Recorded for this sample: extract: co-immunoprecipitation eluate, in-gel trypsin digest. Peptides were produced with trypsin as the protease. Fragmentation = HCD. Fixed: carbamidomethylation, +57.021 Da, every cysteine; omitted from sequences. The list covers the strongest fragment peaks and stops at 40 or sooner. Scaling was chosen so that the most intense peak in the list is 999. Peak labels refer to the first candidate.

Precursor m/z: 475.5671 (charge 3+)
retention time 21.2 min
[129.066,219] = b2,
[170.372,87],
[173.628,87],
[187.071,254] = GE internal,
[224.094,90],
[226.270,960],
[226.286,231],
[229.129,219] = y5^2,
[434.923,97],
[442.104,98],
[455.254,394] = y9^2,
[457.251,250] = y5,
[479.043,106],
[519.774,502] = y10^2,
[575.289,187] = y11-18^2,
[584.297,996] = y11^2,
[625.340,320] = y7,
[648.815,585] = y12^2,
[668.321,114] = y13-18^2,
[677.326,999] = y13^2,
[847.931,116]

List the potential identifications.
AGEEEQRPAPAGGR [99%]

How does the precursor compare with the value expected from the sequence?
Since the calculated m/z is 475.5674, the error works out to -0.7 ppm.

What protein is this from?
Citrate synthase (CHLRE_03g149100v5, A0A2K3DVJ7, Chlamydomonas reinhardtii), residues 21 to 34.